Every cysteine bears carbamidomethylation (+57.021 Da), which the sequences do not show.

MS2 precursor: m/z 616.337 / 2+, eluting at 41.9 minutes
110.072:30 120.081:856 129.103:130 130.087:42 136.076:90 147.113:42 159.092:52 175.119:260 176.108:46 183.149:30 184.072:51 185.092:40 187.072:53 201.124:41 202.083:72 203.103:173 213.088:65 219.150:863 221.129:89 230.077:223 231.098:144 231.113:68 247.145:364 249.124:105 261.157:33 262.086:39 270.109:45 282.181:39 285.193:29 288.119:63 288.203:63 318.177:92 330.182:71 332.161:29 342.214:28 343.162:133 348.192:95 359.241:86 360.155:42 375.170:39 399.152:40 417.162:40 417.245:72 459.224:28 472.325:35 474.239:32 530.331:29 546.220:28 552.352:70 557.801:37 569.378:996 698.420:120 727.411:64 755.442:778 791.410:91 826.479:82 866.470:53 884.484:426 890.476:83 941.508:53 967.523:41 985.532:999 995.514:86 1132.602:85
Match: VFTEGEPLALR (prob. 0.99)
Calculated monoisotopic mass: 1230.6608 Da | Backbone bonds with an ion: 10 of 10 | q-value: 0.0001 | Species: Homo sapiens | Observed mass: 1230.659 Da | Order taken from the database: none
Peak assignments:
m/z 120.081: imm F
m/z 175.119: y1
m/z 187.072: int. EG
m/z 203.103: int. TE-CO
m/z 213.088: int. TE-H2O
m/z 219.150: a2
m/z 221.129: int. FT-CO
m/z 231.098: int. TE
m/z 231.113: int. FT-H2O
m/z 247.145: b2
m/z 249.124: int. FT
m/z 270.109: int. TEG-H2O
m/z 282.181: int. PLA
m/z 285.193: y5²⁺
m/z 288.119: int. TEG
m/z 288.203: y2
m/z 330.182: b3-H2O
m/z 342.214: y3-NH3
m/z 348.192: b3
m/z 359.241: y3
m/z 417.162: int. TEGE
m/z 459.224: b4-H2O
m/z 472.325: y4
m/z 552.352: y5-NH3
m/z 557.801: y10-H2O²⁺
m/z 569.378: y5
m/z 698.420: y6
m/z 755.442: y7
m/z 866.470: y8-H2O
m/z 884.484: y8
m/z 967.523: y9-H2O
m/z 985.532: y9
m/z 1132.602: y10

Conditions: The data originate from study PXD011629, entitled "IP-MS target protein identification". Recorded for this sample: material: SDS-PAGE gel band of immunoprecipitate; treatment: immunoprecipitation with monoclonal antibody; extract: antibody pull-down, in-gel digest. Digestion enzyme: trypsin. Spectra were acquired by HCD fragmentation.